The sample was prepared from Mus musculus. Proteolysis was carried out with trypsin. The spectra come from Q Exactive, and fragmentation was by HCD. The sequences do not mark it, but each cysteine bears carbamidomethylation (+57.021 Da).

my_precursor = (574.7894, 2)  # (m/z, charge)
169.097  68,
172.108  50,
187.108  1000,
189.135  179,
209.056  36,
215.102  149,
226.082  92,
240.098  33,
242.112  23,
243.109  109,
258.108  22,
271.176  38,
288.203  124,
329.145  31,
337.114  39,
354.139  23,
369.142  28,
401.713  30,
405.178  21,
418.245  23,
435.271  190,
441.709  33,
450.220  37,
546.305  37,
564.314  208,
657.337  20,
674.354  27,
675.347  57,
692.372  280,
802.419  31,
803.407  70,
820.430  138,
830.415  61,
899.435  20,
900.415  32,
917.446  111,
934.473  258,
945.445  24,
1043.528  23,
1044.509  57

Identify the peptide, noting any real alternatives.
DVNQQEFVR(+14.02) - 0.90

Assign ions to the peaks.
189.135 (y_1); 288.203 (y_2); 435.271 (y_3); 564.314 (y_4); 692.372 (y_5); 820.430 (y_6); 934.473 (y_7); 215.102 (b_2); 329.145 (b_3); 172.108 (y_1-NH3); 271.176 (y_2-NH3); 418.245 (y_3-NH3); 546.305 (y_4-H2O); 675.347 (y_5-NH3); 802.419 (y_6-H2O); 803.407 (y_6-NH3); 401.713 (y_6-H2O^2); 917.446 (y_7-NH3); 187.108 (a_2); 240.098 (QE-H2O internal); 243.109 (NQ internal); 258.108 (QE internal); 405.178 (QEF internal)

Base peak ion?
The ion a_2 gives the peak at m/z 187.108; it corresponds to the first 2 residues (DV), charge 1+, minus CO.

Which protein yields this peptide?
Small ribosomal subunit protein eS19 (Rps19, Q9CZX8), residues 8 to 16.

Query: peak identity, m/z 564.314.
The signal at m/z 564.314 is annotated y_4: the last 4 residues (EFVR), charge 1+.

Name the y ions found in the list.
y1, y2, y3, y4, y5, y6 and y7.